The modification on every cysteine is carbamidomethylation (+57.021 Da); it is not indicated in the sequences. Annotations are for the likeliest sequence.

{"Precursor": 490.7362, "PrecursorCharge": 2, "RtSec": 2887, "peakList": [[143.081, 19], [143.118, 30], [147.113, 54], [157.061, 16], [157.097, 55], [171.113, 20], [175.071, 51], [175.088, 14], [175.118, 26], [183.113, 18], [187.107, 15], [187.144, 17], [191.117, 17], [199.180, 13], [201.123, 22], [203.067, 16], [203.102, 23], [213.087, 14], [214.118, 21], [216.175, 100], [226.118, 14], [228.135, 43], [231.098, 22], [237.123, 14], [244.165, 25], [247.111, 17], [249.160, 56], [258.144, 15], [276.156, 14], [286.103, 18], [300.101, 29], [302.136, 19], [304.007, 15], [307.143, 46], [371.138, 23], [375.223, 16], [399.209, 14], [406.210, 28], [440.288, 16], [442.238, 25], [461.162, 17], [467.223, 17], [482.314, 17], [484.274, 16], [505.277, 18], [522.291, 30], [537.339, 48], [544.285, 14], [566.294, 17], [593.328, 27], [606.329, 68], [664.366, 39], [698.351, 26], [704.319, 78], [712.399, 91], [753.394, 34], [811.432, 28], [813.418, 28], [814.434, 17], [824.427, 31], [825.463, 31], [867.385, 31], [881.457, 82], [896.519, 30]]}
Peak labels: 147.113 -> y1 +K | 244.165 -> y2 +P | 544.285 -> y4 +WN | 704.319 -> y5 +C | 867.385 -> y6 +Y | 249.160 -> a2
Possible sequences:
#1 LYCWNPK | 0.90
Monoisotopic mass: 979.4586 Da
Intensity explained: 14%
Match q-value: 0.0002
Source protein: Cytoplasmic aconitate hydratase (ACO1, Q0VCU1)
Location: 633-639
Taxon: Bos taurus
Order not fixed by the main ion series: W4-N5
Probable second peptide in the scan: VGAFTVVCK (2+), giving 157.097 -> b2 | 228.135 -> b3 | 307.143 -> y2 | 406.210 -> y3 | 505.277 -> y4 | 606.329 -> y5 | 753.394 -> y6 | 881.457 -> y8

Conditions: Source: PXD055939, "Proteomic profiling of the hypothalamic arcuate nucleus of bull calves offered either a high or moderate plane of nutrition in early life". Material from Bos taurus was analysed. Sample conditions: material: hypothalamic arcuate nucleus. The sample was digested using trypsin. Data were collected with HCD fragmentation on Q Exactive HF.